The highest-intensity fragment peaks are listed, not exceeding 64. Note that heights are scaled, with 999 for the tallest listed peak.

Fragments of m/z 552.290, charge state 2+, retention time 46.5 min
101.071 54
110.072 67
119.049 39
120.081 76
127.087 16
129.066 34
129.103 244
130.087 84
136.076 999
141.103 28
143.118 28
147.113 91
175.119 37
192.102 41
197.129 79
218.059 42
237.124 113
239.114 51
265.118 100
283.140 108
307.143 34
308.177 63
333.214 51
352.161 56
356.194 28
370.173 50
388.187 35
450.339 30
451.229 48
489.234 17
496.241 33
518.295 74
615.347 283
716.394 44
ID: [-17.0265]-QIYTPGQSVK (prob. 99%)
Theoretical neutral mass: 1102.5659 Da | Share of listed intensity explained: 78% | Cleavages seen: 5 of 9 | From protein: Alpha-2-macroglobulin (A2M, F6QAD8) | Species: Equus caballus
Labelled peaks: Q immonium 101.071, y1-H2O 129.103, y1-NH3 130.087, Y immonium 136.076, y1 147.113, a2 197.129, internal YT-CO 237.124, internal YT 265.118, internal PGQ 283.140, y6^2 308.177, y3 333.214, b3-H2O 370.173, b3 388.187, b4 489.234, y5 518.295, y6 615.347, y7 716.394

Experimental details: In terms of species, the sample is from Equus caballus. Synovial fluid treated with hyaluronidase and filtered; native or ProteoMiner-depleted; trypsin (plus Lys-C for depleted) digestion; nanoLC Q Exactive, 60, 90 or 120 min gradients. The sample: material: synovial fluid; extract: ProteoMiner depleted. Digestion protease: trypsin. Analysis was carried out on Q Exactive.